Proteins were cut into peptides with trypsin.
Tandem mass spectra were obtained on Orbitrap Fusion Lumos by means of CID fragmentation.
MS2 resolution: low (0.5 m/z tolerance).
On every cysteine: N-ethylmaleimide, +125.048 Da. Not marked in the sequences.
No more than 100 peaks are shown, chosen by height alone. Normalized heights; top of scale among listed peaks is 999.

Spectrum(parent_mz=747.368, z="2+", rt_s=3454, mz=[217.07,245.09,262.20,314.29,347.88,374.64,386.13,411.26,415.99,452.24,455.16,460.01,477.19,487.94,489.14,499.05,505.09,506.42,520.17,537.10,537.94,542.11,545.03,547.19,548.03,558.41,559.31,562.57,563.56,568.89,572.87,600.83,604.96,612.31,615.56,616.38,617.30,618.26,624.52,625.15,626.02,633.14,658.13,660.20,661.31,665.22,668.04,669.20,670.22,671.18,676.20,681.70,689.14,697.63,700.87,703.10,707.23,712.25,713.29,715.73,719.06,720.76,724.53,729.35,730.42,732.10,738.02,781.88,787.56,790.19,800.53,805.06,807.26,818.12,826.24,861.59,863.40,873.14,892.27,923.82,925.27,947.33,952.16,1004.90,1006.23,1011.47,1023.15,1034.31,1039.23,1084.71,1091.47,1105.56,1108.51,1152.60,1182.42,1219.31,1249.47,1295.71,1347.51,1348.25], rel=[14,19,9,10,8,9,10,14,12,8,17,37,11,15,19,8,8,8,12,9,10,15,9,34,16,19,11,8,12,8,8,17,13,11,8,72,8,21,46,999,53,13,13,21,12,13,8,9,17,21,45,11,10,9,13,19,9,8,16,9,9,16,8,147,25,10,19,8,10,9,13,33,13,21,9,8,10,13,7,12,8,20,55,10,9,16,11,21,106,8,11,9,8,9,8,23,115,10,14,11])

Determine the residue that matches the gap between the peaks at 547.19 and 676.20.
Gap 129.01: glutamate (E), residue mass 129.04.

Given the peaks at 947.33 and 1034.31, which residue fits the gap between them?
Between the peaks lies a gap of 86.98, matching serine (S), for which the residue mass is 87.03.

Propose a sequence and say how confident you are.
{"MLPISFEESGQQK": 0.99}

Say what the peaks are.
| m/z | ion |
|---|---|
| 460.01 | y4 |
| 547.19 | y5 |
| 676.20 | y6 |
| 805.06 | y7 |
| 952.16 | y8 |
| 1039.23 | y9 |
| 1249.47 | y11 |
| 625.15 | y11 2+ |
| 818.12 | b7 |
| 947.33 | b8 |
| 1034.31 | b9 |
| 1219.31 | b11 |
| 671.18 | b6-H2O |
| 548.03 | y5 isotope |